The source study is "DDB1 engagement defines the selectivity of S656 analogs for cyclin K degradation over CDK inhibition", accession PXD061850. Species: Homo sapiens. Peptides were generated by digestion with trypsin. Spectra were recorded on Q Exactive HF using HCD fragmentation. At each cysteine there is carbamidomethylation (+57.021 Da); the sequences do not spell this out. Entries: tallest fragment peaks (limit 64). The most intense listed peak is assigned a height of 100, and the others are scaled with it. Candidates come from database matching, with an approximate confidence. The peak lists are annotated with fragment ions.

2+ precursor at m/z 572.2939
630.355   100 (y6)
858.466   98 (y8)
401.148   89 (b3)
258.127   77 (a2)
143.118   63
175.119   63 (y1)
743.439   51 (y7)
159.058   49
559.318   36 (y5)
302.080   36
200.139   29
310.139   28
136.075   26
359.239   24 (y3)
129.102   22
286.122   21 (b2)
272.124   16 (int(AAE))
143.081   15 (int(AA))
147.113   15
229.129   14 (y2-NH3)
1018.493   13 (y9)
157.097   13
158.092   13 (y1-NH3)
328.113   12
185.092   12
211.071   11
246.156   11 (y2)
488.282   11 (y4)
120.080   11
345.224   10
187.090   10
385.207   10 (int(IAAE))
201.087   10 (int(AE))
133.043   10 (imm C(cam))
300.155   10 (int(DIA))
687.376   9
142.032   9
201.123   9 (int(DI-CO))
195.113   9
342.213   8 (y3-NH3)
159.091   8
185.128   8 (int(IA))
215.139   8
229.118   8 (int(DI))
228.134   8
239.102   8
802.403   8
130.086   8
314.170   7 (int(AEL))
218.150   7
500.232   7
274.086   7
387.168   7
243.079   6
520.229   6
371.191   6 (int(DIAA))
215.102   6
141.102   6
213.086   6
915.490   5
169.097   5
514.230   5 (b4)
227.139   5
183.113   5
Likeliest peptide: [+26.0157]-VCDIAAELAR
Estimated confidence: 90%
Mods: an acetaldehyde adduct on the N-terminus
Calculated monoisotopic mass: 1142.5754 Da
Share of listed intensity explained: 60%
Cleavages seen: 9 of 9
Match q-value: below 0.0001
From protein: Importin-5 (IPO5, O00410)
Location: 109-118
Taxon: Homo sapiens
Order not fixed by the main ion series: none